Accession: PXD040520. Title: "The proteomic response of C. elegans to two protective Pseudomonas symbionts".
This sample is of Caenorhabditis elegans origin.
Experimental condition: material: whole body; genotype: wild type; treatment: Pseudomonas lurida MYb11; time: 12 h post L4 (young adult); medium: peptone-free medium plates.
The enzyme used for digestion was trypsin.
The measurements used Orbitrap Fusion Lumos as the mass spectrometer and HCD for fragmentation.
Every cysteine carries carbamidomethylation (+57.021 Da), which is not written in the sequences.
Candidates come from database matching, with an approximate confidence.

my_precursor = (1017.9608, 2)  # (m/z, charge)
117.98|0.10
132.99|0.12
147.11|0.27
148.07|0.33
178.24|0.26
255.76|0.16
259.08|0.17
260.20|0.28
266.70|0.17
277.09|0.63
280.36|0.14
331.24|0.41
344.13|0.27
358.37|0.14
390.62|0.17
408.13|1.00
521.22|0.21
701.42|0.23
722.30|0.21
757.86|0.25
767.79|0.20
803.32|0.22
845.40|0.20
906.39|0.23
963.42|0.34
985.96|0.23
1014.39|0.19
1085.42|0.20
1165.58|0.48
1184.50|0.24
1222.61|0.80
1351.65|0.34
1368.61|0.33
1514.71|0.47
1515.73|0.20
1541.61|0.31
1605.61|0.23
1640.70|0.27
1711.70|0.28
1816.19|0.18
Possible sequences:
1. M(ox)EMLYEGPHDDEAAVAIK	confident, 99%
Mods: oxidation on M1; Elemental formula: C87H135N21O31S2; Error: -0.2 ppm; Explained intensity: 61%; Bonds covered: 12 of 17; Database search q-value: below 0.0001; Source protein: Elongation factor 2 (eef-2, P29691); Protein positions: 363-380
Fragment matches: {"408.13": "b3", "1222.61": "y12", "277.09": "b2", "1165.58": "y11", "1514.71": "y14", "331.24": "y3", "1351.65": "y13", "260.20": "y2", "147.11": "y1", "344.13": "b3-CH4SO", "1640.70": "b15-CH4SO", "757.86": "y14++", "701.42": "y7", "985.96": "parent-CH4SO++", "1605.61": "b14", "803.32": "b14++", "521.22": "b4", "767.79": "b13++", "259.08": "b2-H2O"}